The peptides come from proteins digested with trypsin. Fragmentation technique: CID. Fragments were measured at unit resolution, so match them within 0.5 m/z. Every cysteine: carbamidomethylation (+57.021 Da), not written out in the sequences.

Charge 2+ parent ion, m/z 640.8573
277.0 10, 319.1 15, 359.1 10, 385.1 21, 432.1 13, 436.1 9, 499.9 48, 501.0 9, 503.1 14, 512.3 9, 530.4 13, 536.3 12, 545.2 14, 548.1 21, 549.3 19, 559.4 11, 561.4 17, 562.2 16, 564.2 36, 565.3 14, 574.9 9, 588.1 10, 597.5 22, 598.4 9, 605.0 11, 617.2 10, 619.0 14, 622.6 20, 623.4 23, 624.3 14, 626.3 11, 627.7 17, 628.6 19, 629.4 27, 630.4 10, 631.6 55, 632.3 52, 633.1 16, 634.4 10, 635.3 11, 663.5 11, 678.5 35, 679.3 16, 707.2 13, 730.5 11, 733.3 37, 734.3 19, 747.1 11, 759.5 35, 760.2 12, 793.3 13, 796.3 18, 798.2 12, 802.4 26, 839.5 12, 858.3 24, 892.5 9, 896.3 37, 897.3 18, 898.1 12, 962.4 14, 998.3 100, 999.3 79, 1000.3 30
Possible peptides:
  GTLLYTSLIDGK | 99%
PTMs: none
Chemical formula: C58H97N13O19
Explained intensity: 20%
Cleavages seen: 5 of 11
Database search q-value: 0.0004
Residues whose order the peaks leave open: G1-L4, T6-S7, D10-K12
Peak identities:
277.0 10 "unassigned", 319.1 15 "y3", 359.1 10 "unassigned", 385.1 21 "b4", 432.1 13 "y4", 436.1 9 "unassigned", 499.9 48 "unassigned", 501.0 9 "unassigned", 503.1 14 "unassigned", 512.3 9 "unassigned", 530.4 13 "unassigned", 536.3 12 "unassigned", 545.2 14 "y5", 548.1 21 "b5", 549.3 19 "unassigned", 559.4 11 "unassigned", 561.4 17 "unassigned", 562.2 16 "unassigned", 564.2 36 "unassigned", 565.3 14 "unassigned", 574.9 9 "unassigned", 588.1 10 "unassigned", 597.5 22 "unassigned", 598.4 9 "unassigned", 605.0 11 "unassigned", 617.2 10 "unassigned", 619.0 14 "unassigned", 622.6 20 "unassigned", 623.4 23 "unassigned", 624.3 14 "unassigned", 626.3 11 "unassigned", 627.7 17 "unassigned", 628.6 19 "unassigned", 629.4 27 "unassigned", 630.4 10 "unassigned", 631.6 55 "precursor-H2O^2", 632.3 52 "unassigned", 633.1 16 "unassigned", 634.4 10 "unassigned", 635.3 11 "unassigned", 663.5 11 "unassigned", 678.5 35 "unassigned", 679.3 16 "unassigned", 707.2 13 "unassigned", 730.5 11 "unassigned", 733.3 37 "y7", 734.3 19 "y7 isotope", 747.1 11 "unassigned", 759.5 35 "unassigned", 760.2 12 "unassigned", 793.3 13 "unassigned", 796.3 18 "unassigned", 798.2 12 "unassigned", 802.4 26 "unassigned", 839.5 12 "unassigned", 858.3 24 "unassigned", 892.5 9 "unassigned", 896.3 37 "y8", 897.3 18 "y8 isotope", 898.1 12 "unassigned", 962.4 14 "b9", 998.3 100 "unassigned", 999.3 79 "unassigned", 1000.3 30 "unassigned"